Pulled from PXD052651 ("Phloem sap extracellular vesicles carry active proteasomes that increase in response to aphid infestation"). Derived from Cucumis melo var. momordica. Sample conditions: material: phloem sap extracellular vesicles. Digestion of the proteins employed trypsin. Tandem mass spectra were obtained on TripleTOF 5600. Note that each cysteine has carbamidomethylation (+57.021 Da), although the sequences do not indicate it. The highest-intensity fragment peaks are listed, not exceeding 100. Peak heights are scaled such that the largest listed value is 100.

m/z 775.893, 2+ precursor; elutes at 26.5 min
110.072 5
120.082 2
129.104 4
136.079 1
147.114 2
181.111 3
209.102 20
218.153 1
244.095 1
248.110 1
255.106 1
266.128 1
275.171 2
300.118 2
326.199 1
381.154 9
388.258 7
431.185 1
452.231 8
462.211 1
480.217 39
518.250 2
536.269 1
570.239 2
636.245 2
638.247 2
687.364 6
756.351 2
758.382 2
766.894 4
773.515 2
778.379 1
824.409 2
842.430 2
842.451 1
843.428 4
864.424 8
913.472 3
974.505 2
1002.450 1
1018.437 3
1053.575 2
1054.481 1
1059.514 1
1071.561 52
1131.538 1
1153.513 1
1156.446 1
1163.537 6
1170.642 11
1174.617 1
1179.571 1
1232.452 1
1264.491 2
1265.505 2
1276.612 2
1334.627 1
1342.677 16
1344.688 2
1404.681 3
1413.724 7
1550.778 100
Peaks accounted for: 147.114 = y1; 218.153 = y2; 275.171 = y3; 388.258 = y4; 687.364 = y7; 974.505 = y10; 1071.561 = y11; 1170.642 = y12; 1342.677 = y14; 1413.724 = y15; 209.102 = b2; 266.128 = b3; 381.154 = b4; 480.217 = b5; 864.424 = b9; 1163.537 = b12; 1276.612 = b13; 1404.681 = b15; 129.104 = y1-H2O; 1053.575 = y11-H2O; 248.110 = b3-H2O; 462.211 = b5-H2O; 181.111 = a2; 766.894 = precursor-H2O++; 1550.778 = precursor; 244.095 = int AGD; 300.118 = int PSD; 110.072 = Imm-H
Candidate peptides:
- HAGDVPSISPSDLGAK (secure)
Molecular formula: C66H107N19O24; Cleavages seen: 11 of 15; Neutral mass: 1549.771 Da; Order taken from the database: S7-S9, P10-D12